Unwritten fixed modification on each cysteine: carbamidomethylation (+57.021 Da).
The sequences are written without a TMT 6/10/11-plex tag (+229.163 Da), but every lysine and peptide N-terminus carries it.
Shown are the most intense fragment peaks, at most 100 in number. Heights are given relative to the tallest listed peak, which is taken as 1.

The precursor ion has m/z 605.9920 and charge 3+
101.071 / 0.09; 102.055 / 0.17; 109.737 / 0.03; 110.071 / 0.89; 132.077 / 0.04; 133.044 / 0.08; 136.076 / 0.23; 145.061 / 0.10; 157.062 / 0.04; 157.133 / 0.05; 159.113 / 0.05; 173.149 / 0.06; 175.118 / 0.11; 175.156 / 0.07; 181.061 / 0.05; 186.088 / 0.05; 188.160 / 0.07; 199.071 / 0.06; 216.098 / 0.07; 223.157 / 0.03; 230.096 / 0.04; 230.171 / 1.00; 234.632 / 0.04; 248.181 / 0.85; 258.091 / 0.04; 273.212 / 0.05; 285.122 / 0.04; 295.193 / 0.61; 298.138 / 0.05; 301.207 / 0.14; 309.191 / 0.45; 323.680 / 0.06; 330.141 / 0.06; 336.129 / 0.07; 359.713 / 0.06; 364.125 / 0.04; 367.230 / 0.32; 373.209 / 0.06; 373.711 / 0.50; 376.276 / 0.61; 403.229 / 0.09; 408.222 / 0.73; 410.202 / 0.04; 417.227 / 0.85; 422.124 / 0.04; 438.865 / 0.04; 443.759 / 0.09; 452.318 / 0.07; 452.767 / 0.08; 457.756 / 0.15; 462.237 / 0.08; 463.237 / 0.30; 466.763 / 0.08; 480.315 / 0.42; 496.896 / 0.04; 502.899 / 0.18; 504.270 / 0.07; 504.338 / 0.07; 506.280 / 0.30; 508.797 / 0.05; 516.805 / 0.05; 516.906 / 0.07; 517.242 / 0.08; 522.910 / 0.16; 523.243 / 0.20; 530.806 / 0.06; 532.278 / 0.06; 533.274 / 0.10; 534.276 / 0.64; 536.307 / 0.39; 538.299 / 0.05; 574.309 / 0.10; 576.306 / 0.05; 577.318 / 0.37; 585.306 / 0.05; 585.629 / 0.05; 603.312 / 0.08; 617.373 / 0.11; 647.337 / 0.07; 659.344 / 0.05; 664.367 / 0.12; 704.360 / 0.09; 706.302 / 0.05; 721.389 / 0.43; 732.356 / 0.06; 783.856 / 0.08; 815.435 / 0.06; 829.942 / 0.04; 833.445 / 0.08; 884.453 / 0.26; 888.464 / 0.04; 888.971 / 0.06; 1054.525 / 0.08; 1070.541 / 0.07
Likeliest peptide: HLHESVYGQCK (secure, 99%)
Monoisotopic mass: 1814.9503 Da
Precursor mass error: +2.1 ppm
Intensity explained: 53%
Bond coverage: 10 of 10
Species: Canis lupus
Observed mass: 1814.954 Da
Order not fixed by the main ion series: none
Assigned peaks:
| m/z | ion |
|---|---|
| 230.171 | intact tag |
| 110.071 | immonium H |
| 417.227 | b5²⁺ |
| 408.222 | b5-H2O²⁺ |
| 376.276 | y1 |
| 373.711 | b4²⁺ |
| 309.191 | b3²⁺ |
| 721.389 | y4 |
| 480.315 | b2 |
| 536.307 | y2 |
| 367.230 | b1 |
| 884.453 | y5 |
| 136.076 | immonium Y |
| 102.055 | immonium E |
| 457.756 | b6-H2O²⁺ |
| 664.367 | y3 |
| 617.373 | b3 |
| 101.071 | immonium Q |
| 704.360 | y4-NH3 |
| 466.763 | b6²⁺ |
| 133.044 | immonium C(cam) |
| 833.445 | b5 |
| 647.337 | y3-NH3 |
| 452.318 | a2 |
| 815.435 | b5-H2O |
| 186.088 | int GQ |

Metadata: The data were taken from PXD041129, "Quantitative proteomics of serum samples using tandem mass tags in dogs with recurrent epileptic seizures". The sample analysed here came from Canis lupus. Sample conditions: material: serum. The peptides come from proteins digested with trypsin. Data acquired on Q Exactive.